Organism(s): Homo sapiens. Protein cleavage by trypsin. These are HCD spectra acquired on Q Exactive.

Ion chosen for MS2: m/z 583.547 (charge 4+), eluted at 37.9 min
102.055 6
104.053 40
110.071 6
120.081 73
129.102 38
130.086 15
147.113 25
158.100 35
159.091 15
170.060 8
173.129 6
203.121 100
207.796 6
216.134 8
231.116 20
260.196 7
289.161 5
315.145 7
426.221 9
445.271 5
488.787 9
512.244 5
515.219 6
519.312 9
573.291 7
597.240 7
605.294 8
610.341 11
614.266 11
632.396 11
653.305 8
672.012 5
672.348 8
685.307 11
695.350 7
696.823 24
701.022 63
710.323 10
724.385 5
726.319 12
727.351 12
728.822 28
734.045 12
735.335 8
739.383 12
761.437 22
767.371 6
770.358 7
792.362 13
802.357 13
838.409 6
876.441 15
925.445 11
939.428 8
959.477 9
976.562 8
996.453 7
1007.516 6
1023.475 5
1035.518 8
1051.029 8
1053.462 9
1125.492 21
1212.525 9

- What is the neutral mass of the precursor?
  Evaluating 4 × (m/z − 1.00728) gives 2330.159 Da.

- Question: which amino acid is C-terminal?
  That is lysine (K).

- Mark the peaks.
  a2 at 203.121 | imm(F) at 120.081 | y19³⁺ at 701.022 | imm(M) at 104.053 | y1-H2O at 129.102 | y1 at 147.113 | y7 at 761.437 | b2 at 231.116 | y1-NH3 at 130.086 | y20³⁺ at 734.045 | y6 at 632.396 | y5 at 519.312 | y9²⁺ at 488.787 | y18³⁺ 13C at 672.348 | y9 at 976.562 | internal SK at 216.134 | y19²⁺ at 1051.029 | y2 at 260.196 | y18²⁺ at 1007.516 | imm(E) at 102.055 | y18³⁺ at 672.012 | y8²⁺ at 445.271

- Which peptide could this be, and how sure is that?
  1) MVSGAYRQEFGESKEITSAIK | 0.99

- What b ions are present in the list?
  b2.

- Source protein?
  Methylmalonyl-CoA mutase, mitochondrial (MMUT, P22033), residues 582 to 602.